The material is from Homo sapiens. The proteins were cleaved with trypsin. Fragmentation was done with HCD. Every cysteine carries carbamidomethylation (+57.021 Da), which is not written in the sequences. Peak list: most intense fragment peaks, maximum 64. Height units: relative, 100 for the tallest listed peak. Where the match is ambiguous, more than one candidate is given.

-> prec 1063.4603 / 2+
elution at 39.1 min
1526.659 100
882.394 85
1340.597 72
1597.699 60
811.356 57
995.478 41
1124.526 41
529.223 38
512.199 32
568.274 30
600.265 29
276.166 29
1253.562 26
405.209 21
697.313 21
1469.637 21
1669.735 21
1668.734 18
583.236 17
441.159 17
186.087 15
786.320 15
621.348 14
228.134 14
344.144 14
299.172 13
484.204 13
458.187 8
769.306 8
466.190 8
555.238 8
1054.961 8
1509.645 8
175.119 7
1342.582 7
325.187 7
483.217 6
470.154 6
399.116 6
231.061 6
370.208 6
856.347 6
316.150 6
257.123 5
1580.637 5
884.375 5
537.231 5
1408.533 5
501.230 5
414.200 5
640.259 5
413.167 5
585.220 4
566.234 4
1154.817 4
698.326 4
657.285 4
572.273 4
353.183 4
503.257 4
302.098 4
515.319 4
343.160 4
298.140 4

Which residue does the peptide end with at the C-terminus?
It is arginine (R).

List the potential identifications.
{"N(deam)DINAAGESEELANEYETR": "98%"}

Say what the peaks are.
y13+ (1526.659); y7+ (882.394); y11+ (1340.597); y14+ (1597.699); y6+ (811.356); y8+ (995.478); y9+ (1124.526); b5+ (529.223); b5-NH3+ (512.199); y4+ (568.274); b6+ (600.265); y2+ (276.166); y10+ (1253.562); y3+ (405.209); y5+ (697.313); y12+ (1469.637); y15+ 13C (1669.735); y15+ (1668.734); b6-NH3+ (583.236); b4-NH3+ (441.159); NA internal (186.087); b8+ (786.320); IN internal (228.134); b3+ (344.144); INA internal (299.172); b4+ (458.187); b8-NH3+ (769.306); y13-NH3+ (1509.645); y1+ (175.119); b2+ (231.061); INAA internal (370.208); a3+ (316.150); NAA internal (257.123); a5+ (501.230); DINA internal (414.200); b7-NH3+ (640.259); b7+ (657.285); DIN internal (343.160)

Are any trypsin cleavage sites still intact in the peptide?
Zero missed sites.

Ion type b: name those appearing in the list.
b2, b3, b4, b5, b6, b7 and b8.